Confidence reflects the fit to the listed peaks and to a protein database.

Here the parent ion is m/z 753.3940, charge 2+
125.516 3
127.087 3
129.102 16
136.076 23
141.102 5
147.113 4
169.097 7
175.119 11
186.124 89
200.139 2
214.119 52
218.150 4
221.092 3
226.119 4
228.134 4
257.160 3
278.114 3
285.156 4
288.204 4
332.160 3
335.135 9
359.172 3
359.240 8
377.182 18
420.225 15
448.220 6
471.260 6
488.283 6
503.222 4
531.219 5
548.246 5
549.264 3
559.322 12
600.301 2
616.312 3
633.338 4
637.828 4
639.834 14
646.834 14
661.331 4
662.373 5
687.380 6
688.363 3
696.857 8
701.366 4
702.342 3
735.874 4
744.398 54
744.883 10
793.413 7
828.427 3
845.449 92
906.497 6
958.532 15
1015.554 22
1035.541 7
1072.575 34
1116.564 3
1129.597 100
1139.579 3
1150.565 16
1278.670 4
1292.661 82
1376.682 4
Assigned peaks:
- y1, 147.113
- y2, 218.150
- y6, 662.373
- y7, 793.413
- y8, 906.497
- y9, 1035.541
- y10, 1150.565
- y11, 1278.670
- y11^2, 639.834
- y12^2, 696.857
- b2, 228.134
- b4, 471.260
- b5, 600.301
- y1-H2O, 129.102
- a2, 200.139
- precursor-H2O^2, 744.398
- precursor-NH3^2, 744.883
Best hit: LNKDELMTETLAK
Reliability: strong, 90%
Modified residues: none
Precursor error: -4.8 ppm
Share of listed intensity explained: 19%
Protein's organism: Cellulophaga lytica
Measured neutral mass: 1504.773 Da
Order not shown by the fragments: T8-L11

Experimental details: Species in the dataset: Cellulophaga lytica and Pseudosulfitobacter pseudonitzschiae. Sample details: material: cells from agar colonies; medium: RMAR agar (1.2% agar). Enzyme used for proteolysis: trypsin. Note that the data were acquired on Orbitrap Exploris 480 with HCD fragmentation.